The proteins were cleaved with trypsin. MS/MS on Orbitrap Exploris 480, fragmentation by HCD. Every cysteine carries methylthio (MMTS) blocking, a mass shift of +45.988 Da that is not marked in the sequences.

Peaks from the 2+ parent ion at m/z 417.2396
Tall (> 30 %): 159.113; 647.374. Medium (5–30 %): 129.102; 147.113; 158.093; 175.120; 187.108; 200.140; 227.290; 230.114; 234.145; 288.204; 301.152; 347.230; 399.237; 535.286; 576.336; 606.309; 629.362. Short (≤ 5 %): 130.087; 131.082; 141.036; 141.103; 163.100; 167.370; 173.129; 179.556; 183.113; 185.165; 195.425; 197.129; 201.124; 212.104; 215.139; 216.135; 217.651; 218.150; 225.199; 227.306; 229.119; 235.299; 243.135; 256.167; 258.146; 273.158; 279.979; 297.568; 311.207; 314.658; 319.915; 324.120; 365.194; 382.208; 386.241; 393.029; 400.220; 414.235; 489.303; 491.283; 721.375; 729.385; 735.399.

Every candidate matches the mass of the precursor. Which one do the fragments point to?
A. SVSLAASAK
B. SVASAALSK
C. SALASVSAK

SVASAALSK, candidate B. Matched b and y fragment ions: 4 for A, 8 for B and 3 for C.

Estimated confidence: 0.99
Annotation: y1-18 (129.102), y1-17 (130.087), y1 (147.113), a2 (159.113), b2 (187.108), y4-17(2+) (201.124), int(ASA-18) (212.104), y2-18 (216.135), int(ASA) (230.114), y2 (234.145), int(AAL) (256.167), b3 (258.146), int(ASAA) (301.152), y3 (347.230), y5 (489.303), y6 (576.336), y7-18 (629.362), y7 (647.374)